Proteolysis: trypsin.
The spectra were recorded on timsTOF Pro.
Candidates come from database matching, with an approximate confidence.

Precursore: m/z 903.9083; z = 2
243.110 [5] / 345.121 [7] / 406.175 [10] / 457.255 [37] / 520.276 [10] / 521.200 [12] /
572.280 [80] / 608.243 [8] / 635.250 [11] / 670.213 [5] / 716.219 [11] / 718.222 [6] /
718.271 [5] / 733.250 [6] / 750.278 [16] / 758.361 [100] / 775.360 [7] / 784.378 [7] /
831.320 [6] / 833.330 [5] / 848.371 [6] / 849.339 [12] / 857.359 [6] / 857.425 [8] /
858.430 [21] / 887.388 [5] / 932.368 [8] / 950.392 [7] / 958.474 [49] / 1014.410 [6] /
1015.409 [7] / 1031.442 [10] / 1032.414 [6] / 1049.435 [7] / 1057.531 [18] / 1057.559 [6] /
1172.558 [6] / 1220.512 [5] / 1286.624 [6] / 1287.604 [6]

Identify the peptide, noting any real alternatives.
NQYDNDVTVWS(fo)PQGR
Posterior probability: 90%

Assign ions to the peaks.
457.26 is y4; 572.28 is y5; 758.36 is y6; 857.43 is y7; 958.47 is y8; 1057.53 is y9; 1172.56 is y10; 1286.62 is y11; 243.11 is b2; 406.18 is b3; 521.20 is b4; 635.25 is b5; 750.28 is b6; 849.34 is b7; 950.39 is b8; 1049.44 is b9; 520.28 is y9-H2O++; 733.25 is b6-NH3; 831.32 is b7-H2O; 932.37 is b8-H2O; 1031.44 is b9-H2O; 1032.41 is b9-NH3

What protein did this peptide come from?
Proteasome subunit alpha type-1 (PSMA1, P25786), residues 4 to 18.